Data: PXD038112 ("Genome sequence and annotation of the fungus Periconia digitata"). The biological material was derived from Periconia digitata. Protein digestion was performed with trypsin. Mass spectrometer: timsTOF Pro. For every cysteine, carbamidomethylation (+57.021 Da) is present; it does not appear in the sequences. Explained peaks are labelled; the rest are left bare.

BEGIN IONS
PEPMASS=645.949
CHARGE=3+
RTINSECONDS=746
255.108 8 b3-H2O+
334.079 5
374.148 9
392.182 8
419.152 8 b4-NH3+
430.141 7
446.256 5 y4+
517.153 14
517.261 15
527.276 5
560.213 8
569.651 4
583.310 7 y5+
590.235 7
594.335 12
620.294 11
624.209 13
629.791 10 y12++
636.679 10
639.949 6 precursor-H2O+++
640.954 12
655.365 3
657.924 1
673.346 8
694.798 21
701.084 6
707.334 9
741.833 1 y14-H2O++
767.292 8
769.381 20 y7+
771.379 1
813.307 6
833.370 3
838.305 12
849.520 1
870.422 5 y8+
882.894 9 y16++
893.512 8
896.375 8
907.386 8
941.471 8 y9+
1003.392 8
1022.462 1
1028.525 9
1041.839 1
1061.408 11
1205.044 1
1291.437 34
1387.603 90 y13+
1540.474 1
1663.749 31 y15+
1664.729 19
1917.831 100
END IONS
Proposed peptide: NGTYIEDDSATDAHPTTK [0.99]
Modifications: none; Calculated monoisotopic mass: 1934.8494 Da; Share of listed intensity explained: 33%; Bond coverage: 9 of 17; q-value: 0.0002; Order not shown by the fragments: N1-G2, Y4-I5, D7-S9, D12-A13, P15-K18